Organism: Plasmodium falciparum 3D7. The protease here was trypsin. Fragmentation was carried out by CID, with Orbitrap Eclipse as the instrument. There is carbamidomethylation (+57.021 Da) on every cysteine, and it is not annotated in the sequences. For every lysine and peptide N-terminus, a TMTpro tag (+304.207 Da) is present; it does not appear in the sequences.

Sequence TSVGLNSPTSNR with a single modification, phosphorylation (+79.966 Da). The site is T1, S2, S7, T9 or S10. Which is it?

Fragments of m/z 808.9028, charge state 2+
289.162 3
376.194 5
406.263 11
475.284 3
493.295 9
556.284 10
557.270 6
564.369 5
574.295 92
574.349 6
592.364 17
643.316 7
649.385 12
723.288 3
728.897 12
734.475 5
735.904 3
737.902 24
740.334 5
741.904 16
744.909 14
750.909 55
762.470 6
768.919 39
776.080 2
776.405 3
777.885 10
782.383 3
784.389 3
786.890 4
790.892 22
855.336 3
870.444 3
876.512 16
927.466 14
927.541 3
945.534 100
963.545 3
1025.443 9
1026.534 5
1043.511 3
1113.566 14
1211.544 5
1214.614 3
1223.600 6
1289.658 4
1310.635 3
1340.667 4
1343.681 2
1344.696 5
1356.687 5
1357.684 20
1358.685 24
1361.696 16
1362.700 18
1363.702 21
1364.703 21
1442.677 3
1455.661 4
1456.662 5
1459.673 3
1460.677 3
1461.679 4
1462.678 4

With the modification on S7 there is a fit to y5 at 574.295 and b7 at 1043.511; with it on T9 there is not. y3 at 376.194, y5 at 574.295 and b7 at 1043.511 will fit S7 but will not fit S10. For b3 at 592.364, b4 at 649.385 and b6 at 876.512, S7 gives a match and placement on S2 gives none. The modification sits at S7, so the peptide is TSVGLNS(+79.97)PTSNR.

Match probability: 99%
Peak annotations:
* 289.162 = y2
* 376.194 = y3
* 406.263 = b1
* 475.284 = b2-H2O
* 493.295 = b2
* 556.284 = y5-H2O
* 557.270 = y5-NH3
* 564.369 = a3
* 574.295 = y5
* 574.349 = b3-H2O
* 592.364 = b3
* 643.316 = y6-H3PO4
* 649.385 = b4
* 723.288 = y6-H2O
* 734.475 = a5
* 762.470 = b5
* 855.336 = y7
* 870.444 = y8-H3PO4
* 876.512 = b6
* 927.466 = y9-H3PO4
* 945.534 = b7-H3PO4
* 1025.443 = y9
* 1026.534 = y10-H3PO4
* 1043.511 = b7
* 1113.566 = y11-H3PO4
* 1211.544 = y11
* 1223.600 = b9-H2O
* 1310.635 = b10-H2O
* 1442.677 = b11